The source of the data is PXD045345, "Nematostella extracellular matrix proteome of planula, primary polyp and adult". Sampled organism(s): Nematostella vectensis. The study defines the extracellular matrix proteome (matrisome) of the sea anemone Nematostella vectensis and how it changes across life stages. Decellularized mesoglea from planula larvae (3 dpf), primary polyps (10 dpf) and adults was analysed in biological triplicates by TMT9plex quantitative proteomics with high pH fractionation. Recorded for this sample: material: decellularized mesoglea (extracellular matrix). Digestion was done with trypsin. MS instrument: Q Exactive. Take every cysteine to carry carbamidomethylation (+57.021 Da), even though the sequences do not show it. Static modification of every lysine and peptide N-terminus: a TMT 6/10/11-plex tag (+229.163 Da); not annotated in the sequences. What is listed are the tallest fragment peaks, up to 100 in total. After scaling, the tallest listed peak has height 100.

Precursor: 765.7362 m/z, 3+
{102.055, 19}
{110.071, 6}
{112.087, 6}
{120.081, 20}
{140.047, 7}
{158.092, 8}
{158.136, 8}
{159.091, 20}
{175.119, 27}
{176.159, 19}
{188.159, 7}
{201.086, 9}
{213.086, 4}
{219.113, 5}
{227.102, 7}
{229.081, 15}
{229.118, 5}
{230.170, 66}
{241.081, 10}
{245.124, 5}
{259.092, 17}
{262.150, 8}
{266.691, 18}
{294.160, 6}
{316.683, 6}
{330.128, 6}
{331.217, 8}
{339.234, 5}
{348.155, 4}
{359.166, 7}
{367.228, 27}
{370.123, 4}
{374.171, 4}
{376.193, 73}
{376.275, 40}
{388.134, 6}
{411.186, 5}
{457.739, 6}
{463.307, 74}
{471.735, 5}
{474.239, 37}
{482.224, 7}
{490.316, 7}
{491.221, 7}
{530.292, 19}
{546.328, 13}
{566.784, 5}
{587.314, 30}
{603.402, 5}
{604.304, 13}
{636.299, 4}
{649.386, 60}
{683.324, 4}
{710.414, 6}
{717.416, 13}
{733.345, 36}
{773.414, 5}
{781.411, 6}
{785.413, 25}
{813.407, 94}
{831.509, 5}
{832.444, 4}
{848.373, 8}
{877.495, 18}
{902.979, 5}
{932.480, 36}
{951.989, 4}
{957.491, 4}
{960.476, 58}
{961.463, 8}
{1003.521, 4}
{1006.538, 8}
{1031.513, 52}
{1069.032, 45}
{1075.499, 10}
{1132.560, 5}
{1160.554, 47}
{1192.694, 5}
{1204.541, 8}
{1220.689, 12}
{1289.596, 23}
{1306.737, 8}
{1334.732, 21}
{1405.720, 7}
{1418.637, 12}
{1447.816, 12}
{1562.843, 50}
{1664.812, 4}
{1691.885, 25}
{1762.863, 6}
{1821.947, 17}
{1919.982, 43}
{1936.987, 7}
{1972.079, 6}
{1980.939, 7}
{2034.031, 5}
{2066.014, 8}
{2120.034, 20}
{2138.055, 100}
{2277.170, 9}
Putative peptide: EDIFKENLDELDNSR - secure
Mods: only the fixed ones | Matched intensity: 38% | Cleavages seen: 12 of 14 | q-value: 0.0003 | Source protein: Tubulin gamma chain (NEMVEDRAFT_v1g173802, A7SSE3) | Protein positions: 411-425 | Order taken from the database: I3-K5
Assignments:
102.06	immonium E
112.09	immonium R-NH3
120.08	immonium F
158.09	y1-NH3
175.12	y1
230.17	intact tag
245.12	y2-NH3
262.15	y2
331.22	a1
359.17	y3-NH3
376.19	y3
474.24	b2
491.22	y4
546.33	b5^2+
604.30	y5
733.35	y6
773.41	b9-NH3^2+
848.37	y7
951.99	b12-NH3^2+
960.48	y14-NH3^2+
961.46	y8
1075.50	y9
1192.69	a6
1204.54	y10
1220.69	b6
1306.74	a7
1334.73	b7
1447.82	b8
1562.84	b9
1691.89	b10
1821.95	y13
1919.98	b12
1936.99	y14
2034.03	b13